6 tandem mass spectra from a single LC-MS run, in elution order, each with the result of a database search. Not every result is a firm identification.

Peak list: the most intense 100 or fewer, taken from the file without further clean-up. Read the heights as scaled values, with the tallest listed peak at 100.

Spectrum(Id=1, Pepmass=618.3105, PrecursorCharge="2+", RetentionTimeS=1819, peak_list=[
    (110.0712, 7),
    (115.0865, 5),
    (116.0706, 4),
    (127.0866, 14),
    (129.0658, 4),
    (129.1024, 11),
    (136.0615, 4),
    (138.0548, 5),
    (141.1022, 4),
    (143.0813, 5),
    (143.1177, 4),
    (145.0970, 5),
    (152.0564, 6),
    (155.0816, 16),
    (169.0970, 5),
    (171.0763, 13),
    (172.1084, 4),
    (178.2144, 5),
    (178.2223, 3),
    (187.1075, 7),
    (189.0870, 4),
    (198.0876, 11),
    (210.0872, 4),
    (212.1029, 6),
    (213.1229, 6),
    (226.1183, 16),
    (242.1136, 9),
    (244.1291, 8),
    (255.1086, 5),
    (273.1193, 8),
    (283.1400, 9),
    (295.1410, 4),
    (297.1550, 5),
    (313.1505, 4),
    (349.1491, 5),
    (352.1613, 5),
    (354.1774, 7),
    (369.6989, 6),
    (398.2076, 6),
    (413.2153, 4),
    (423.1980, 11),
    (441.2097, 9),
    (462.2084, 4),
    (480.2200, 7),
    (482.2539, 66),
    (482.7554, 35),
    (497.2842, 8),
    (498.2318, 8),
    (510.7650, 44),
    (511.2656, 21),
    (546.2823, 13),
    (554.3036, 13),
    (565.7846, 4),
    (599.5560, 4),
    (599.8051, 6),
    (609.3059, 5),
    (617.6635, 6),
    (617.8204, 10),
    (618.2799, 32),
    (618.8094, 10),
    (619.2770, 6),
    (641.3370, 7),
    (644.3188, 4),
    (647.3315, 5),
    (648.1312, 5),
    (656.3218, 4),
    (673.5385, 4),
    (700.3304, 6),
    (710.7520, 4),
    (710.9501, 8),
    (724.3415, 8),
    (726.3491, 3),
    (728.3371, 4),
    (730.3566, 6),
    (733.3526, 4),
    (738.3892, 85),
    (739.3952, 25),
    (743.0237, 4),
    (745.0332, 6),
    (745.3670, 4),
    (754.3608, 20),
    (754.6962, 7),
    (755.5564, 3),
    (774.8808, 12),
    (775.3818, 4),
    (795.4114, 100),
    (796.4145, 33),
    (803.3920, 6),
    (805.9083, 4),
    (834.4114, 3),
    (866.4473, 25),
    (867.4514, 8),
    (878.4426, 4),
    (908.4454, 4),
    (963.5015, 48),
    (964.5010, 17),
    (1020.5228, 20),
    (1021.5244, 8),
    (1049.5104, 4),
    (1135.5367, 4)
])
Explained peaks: y7 (641.3370); y8 +P (738.3892); y8++ (369.6989); y9 +G (795.4114); y9++ (398.2076); y10 +A (866.4473); y11 +P (963.5015); y11++ (482.2539); y12 +G (1020.5228); y12++ (510.7650); b2 +GA (129.0658); b4 +SG (273.1193); b6 +PA (441.2097); b7 +G (498.2318); y4-H2O (313.1505); b3-H2O (198.0876); b4-H2O (255.1086); b5-H2O (352.1613); b6-H2O (423.1980); b7-H2O (480.2200); a6 (413.2153); p-H2O++ (609.3059); int. GP-CO (127.0866); int. PA-CO (141.1022); int. GP (155.0816); int. PA (169.0970); int. GPA (226.1183); int. SGP (242.1136); int. GPAG (283.1400); y11++ iso1 (482.7554); y12++ iso1 (511.2656); y8 iso1 (739.3952); y9 iso1 (796.4145); y10 iso1 (867.4514); y11 iso1 (964.5010); y12 iso1 (1021.5244)
Proposed peptide: GASGPAGPRGPPGSA
Probability: 95%
Runners-up: none

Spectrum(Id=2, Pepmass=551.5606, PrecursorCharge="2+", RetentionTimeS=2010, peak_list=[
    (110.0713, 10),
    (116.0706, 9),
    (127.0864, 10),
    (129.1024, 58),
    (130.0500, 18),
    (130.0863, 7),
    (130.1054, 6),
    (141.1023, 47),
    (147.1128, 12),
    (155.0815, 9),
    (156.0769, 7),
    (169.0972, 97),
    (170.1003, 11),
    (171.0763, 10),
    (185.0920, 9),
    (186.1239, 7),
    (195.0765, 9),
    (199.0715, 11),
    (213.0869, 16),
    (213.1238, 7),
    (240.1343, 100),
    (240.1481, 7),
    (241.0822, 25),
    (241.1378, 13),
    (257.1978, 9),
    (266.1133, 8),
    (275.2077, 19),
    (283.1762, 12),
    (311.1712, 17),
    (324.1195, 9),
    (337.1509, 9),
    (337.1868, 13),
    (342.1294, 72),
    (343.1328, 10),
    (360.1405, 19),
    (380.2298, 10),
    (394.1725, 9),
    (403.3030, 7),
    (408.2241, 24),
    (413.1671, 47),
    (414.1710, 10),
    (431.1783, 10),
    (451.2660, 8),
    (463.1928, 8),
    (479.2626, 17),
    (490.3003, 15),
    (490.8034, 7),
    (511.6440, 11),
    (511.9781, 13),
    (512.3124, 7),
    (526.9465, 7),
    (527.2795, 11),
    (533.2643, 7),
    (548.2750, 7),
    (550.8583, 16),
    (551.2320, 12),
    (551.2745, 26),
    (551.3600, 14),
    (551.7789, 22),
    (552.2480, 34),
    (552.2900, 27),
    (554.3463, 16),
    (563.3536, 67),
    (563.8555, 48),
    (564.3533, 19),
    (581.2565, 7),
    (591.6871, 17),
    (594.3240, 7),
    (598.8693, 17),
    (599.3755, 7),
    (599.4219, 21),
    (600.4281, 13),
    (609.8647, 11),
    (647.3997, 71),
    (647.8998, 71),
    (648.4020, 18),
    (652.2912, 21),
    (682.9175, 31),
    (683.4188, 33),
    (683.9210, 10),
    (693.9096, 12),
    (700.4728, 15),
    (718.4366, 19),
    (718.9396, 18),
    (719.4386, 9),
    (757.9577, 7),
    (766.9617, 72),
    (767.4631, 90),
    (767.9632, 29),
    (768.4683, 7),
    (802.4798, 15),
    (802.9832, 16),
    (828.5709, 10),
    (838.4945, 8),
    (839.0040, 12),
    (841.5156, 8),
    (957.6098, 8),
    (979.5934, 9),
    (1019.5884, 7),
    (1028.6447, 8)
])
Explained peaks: nothing assigned
Proposed peptide: no reliable match

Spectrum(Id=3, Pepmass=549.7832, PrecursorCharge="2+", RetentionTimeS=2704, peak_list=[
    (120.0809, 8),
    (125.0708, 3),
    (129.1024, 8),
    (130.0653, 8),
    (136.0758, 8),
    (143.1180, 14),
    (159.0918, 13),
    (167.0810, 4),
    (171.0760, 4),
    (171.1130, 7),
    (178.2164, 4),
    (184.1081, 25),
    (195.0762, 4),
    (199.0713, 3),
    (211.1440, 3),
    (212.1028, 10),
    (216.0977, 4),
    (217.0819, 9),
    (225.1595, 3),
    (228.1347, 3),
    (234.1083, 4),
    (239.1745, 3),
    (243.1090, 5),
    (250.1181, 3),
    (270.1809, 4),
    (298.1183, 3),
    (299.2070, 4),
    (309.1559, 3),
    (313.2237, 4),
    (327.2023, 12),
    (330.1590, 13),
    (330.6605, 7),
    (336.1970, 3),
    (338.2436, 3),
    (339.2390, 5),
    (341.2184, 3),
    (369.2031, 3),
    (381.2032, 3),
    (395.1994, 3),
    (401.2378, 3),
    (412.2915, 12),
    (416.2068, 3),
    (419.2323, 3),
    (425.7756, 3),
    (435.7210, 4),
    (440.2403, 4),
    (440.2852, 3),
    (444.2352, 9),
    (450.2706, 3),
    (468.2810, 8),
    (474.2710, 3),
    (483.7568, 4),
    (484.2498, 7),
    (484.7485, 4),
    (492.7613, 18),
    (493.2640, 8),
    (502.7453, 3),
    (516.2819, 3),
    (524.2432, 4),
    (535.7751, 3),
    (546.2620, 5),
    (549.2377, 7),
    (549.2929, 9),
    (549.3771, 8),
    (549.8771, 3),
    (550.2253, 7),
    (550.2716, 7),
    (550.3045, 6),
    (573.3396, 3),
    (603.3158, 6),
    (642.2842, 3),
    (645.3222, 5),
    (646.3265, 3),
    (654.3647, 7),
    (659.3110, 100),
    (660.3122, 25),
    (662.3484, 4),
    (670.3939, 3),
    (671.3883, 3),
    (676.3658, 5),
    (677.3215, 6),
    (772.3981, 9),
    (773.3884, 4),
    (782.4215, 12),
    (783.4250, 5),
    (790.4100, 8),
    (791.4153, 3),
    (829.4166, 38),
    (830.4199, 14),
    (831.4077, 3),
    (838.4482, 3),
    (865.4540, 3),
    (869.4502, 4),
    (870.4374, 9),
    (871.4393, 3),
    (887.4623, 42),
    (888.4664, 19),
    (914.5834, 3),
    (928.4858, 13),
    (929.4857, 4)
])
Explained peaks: y2 +QS (234.1083); y5 +KEW (677.3215); y6 +L (790.4100); y7 +P (887.4623); y7++ (444.2352); y8++ +P (492.7613); b2 +NP (212.1028); b3 +P (309.1559); b7 (865.4540); y2-H2O (216.0977); y2-NH3 (217.0819); y5-H2O (659.3110); y5-H2O++ (330.1590); y6-H2O (772.3981); y6-NH3 (773.3884); y7-H2O (869.4502); y7-NH3 (870.4374); y7-NH3++ (435.7210); y8-H2O++ (483.7568); y8-NH3++ (484.2498); b2-NH3 (195.0762); b6-NH3 (662.3484); a2 (184.1081); int. PL (211.1440); int. PLK (339.2390); int. PLKE (468.2810); int. PLKEW (654.3647); int. PLKEWQ (782.4215); Imm-W (159.0918); y5-H2O++ iso1 (330.6605); y8-NH3++ iso1 (484.7485); y8++ iso1 (493.2640); y5-H2O iso1 (660.3122); int. PLKEWQ iso1 (783.4250); y6 iso1 (791.4153); y7-NH3 iso1 (871.4393); y7 iso1 (888.4664)
Proposed peptide: NPPLKEWQS
Probability: 95%
Runners-up: none

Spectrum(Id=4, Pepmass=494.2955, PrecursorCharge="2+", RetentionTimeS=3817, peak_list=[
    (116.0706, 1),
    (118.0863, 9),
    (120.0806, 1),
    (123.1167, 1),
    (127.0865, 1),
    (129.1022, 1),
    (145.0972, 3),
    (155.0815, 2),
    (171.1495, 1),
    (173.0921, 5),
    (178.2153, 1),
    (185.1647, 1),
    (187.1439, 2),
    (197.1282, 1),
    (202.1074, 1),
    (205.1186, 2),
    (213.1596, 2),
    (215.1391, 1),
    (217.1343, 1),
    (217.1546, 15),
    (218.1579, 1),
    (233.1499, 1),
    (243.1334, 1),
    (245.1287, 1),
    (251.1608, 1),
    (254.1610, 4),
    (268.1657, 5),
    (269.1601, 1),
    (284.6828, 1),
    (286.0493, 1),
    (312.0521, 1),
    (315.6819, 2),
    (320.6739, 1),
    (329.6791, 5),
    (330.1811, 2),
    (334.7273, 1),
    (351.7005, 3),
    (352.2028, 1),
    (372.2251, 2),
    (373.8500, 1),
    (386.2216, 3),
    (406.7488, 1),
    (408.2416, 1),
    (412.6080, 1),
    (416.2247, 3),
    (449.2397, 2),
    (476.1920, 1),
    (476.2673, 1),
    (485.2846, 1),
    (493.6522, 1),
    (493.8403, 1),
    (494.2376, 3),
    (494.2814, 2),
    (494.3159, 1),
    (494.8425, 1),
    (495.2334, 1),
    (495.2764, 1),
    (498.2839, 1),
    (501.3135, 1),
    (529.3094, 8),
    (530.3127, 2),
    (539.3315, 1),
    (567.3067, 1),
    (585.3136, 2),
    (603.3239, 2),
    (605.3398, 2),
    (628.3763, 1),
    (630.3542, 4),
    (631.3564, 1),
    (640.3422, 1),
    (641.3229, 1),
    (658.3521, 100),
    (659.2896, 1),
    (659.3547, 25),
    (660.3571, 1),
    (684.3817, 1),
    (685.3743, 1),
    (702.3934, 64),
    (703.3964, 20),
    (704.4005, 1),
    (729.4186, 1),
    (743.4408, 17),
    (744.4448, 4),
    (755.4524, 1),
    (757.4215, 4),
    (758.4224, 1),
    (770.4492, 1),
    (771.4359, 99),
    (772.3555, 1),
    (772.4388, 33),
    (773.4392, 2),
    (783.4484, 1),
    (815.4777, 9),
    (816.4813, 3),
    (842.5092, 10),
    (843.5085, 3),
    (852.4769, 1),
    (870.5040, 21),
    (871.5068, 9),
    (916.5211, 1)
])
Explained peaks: y1 +V (118.0863); y2 +V (217.1546); b4 (416.2247); b5 +I (529.3094); b6 +E (658.3521); b6++ (329.6791); b7 +I (771.4359); b7++ (386.2216); b8 +V (870.5040); b6-H2O (640.3422); b6-NH3 (641.3229); b6-H2O++ (320.6739); a5 (501.3135); a6 (630.3542); a7 (743.4408); a8 (842.5092); int. TA-CO (145.0972); int. TA-H2O (155.0815); int. TA (173.0921); int. IV-CO (185.1647); int. IV (213.1596); int. IE-CO (215.1391); int. IE (243.1334); y2 iso1 (218.1579); b6++ iso1 (330.1811); b5 iso1 (530.3127); a6 iso1 (631.3564); b6 iso1 (659.3547); b6 iso2 (660.3571); a7 iso1 (744.4448); b7 iso1 (772.4388); b7 iso2 (773.4392); a8 iso1 (843.5085); b8 iso1 (871.5068)
Proposed peptide: SRTAIEIVV
Probability: 90%
Runners-up: none

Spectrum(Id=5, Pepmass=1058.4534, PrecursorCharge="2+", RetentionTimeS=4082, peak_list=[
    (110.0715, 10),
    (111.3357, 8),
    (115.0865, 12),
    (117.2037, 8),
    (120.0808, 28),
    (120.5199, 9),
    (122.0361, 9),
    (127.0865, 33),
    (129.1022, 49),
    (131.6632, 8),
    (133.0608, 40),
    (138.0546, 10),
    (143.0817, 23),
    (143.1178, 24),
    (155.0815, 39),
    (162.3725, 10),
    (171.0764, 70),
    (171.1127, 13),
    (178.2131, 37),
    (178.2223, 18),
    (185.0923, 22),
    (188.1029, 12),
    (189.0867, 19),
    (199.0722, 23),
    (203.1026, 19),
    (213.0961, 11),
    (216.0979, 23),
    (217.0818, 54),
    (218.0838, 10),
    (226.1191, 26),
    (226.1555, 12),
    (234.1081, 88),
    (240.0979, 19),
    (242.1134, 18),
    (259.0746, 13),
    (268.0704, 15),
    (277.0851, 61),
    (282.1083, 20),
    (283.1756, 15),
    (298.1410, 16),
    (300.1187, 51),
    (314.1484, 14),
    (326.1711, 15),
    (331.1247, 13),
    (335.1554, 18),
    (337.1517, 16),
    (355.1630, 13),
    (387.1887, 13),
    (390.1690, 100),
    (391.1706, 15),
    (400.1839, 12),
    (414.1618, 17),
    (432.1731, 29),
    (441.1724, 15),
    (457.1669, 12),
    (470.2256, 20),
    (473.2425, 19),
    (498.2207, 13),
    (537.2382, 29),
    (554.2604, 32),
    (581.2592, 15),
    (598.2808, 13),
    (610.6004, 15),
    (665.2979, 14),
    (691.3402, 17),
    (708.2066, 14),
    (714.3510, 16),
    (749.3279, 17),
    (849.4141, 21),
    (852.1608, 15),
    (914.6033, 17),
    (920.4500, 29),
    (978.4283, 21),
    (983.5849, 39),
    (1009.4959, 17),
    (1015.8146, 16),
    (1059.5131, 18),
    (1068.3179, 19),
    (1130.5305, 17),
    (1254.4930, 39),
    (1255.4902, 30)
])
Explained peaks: y1 +N (133.0608); y2 +T (234.1081); y3 +T (335.1554); y7 (749.3279); b2 +M(ox)E (277.0851); b3 +L (390.1690); b4 +F (537.2382); b5 +Q (665.2979); b11 (1254.4930); y2-H2O (216.0979); y2-NH3 (217.0818); y4-H2O (432.1731); b2-H2O (259.0746); b3-CH4SO (326.1711); b4-CH4SO (473.2425); int. QDS (331.1247); int. GIDT (387.1887); Imm-F (120.0808); y2-NH3 iso1 (218.0838); b3 iso1 (391.1706); b11 iso1 (1255.4902)
Proposed peptide: M(ox)ELFQDSGNTDIEGIDTTN
Probability: 99%
Runners-up: none

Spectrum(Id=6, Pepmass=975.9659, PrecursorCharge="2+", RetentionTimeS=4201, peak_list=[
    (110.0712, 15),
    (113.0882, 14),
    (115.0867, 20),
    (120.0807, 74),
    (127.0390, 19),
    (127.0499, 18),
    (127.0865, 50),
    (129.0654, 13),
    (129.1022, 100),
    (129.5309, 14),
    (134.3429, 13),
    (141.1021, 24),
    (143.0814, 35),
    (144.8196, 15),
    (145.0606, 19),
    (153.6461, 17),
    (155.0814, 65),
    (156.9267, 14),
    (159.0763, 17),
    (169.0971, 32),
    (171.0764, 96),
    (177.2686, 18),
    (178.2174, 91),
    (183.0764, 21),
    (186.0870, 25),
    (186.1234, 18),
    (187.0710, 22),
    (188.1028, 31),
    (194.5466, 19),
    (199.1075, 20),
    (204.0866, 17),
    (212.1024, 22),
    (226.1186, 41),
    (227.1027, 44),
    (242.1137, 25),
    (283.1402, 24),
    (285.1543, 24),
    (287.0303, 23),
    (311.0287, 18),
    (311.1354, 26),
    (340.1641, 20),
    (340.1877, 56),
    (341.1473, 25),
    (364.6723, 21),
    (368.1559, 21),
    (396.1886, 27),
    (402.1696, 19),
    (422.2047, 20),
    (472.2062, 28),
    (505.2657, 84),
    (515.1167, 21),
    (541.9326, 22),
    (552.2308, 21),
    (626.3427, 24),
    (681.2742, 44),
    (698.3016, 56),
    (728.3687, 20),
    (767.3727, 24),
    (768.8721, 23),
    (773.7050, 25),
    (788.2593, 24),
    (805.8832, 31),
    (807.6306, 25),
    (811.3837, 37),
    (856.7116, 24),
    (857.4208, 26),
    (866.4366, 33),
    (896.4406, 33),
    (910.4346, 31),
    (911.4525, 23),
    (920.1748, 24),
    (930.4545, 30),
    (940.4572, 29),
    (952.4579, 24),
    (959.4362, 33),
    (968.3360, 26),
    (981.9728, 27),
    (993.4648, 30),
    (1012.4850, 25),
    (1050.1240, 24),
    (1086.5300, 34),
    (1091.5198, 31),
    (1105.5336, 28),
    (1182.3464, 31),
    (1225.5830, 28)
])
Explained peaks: nothing assigned
Proposed peptide: unassigned

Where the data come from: The sample was obtained from Homo sapiens. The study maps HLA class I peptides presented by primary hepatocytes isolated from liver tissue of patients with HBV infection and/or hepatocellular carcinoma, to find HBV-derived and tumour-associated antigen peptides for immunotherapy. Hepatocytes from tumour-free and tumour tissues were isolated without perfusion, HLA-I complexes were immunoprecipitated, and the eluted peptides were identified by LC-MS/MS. Conditions of this sample: extract: HLA-I bound peptides (immunoprecipitation). The peptides went into the measurement without being digested by a protease. The measurements used Orbitrap Fusion Lumos as the mass spectrometer and HCD for fragmentation.